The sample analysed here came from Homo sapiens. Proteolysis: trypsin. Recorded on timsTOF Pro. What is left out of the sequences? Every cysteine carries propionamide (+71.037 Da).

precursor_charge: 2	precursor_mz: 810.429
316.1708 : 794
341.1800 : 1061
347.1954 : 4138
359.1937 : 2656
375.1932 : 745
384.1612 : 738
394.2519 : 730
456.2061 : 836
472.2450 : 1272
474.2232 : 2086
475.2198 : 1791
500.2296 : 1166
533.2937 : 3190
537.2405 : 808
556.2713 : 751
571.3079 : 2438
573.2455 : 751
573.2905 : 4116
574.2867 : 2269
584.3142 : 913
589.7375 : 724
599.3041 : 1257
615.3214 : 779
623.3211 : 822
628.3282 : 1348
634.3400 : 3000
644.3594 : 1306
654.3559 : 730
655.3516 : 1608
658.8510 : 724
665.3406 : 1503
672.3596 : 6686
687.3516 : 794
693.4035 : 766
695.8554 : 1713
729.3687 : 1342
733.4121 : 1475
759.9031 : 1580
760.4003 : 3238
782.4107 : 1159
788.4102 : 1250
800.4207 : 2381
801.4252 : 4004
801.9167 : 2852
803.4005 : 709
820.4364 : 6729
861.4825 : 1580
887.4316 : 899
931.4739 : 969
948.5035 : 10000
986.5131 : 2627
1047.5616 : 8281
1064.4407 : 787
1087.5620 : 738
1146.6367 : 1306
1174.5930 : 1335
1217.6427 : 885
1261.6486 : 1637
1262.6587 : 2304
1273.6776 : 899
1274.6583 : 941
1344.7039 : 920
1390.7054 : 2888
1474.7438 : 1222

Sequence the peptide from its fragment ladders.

The precursor at m/z 810.429, charge 2+, has a neutral mass of 1618.843 Da.

Beginning at water plus a proton (19.018), read the y ions from the C-terminus:
y? 347.1954: +328.1776 = an open gap
y? 533.2937: +186.0983 = a gap, perhaps W, or S + V
y? 634.3400: +101.0463 = T
y? 733.4121: +99.0721 = V
y? 820.4364: +87.0243 = S
y? 948.5035: +128.0671 = Q
y? 1047.5616: +99.0581 = V
y? 1146.6367: +99.0751 = V
y? 1261.6486: +115.0119 = tentatively D
y? 1390.7054: +129.0568 = E
Subtract the last y ion from the whole peptide (MH+): 229.15 = a gap, perhaps K + T

b-ion ladder, read starting at the N-terminus, from a single proton (1.007):
b? 359.1937: +358.1864 = an open gap
b? 474.2232: +115.0295 = tentatively D
b? 573.2905: +99.0673 = V
b? 672.3596: +99.0691 = V
b? 800.4207: +128.0611 = Q
b? 986.5131: +186.0924 = a gap, perhaps W, or S + V
b? 1087.5620: +101.0489 = T
b? 1174.5930: +87.0310 = S
b? 1273.6776: +99.0846 = V
b? 1344.7039: +71.0263 = A
Final b -> MH+ less water: 257.14 = a gap, perhaps A + W, or E + K, or R + T

Putting the steps together: {229.15}E{115.0295}VVQSVTSVA{257.14}. This is not a full sequence.

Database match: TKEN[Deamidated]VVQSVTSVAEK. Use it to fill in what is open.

TK accounts for the 229.15 gap (calc. 229.143).
N[Deamidated] accounts for the 115.0295 gap (calc. 115.027).
EK accounts for the 257.14 gap (calc. 257.138).
Its calculated mass is 1618.841 Da, and the precursor gives 1618.843.

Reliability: 0.99
Peak assignments: y_9 948.5035 | y_10 1047.5616 | y_8 820.4364 | b_6 672.3596 | y_3 347.1954 | b_5 573.2905 | p-H2O^2 801.4252 | y_5 533.2937 | y_6 634.3400 | y_13 1390.7054 | p-NH3^2 801.9167 | b_3 359.1937 | b_9 986.5131 | b_7 800.4207 | y_12+i 1262.6587 | b_4 474.2232 | y_13^2 695.8554 | y_12 1261.6486 | y_14^2 759.9031 | y_7 733.4121 | b_12-H2O^2 628.3282 | b_11 1174.5930 | a_6 644.3594 | y_11 1146.6367 | b_7-H2O 782.4107 | b_3-H2O 341.1800 | y_9-NH3 931.4739 | b_13 1344.7039 | b_8 887.4316 | b_12 1273.6776 | b_4-H2O 456.2061 | y_13-NH3^2 687.3516 | b_5-NH3 556.2713 | b_10 1087.5620 | b_6-H2O 654.3559 | y_8-NH3 803.4005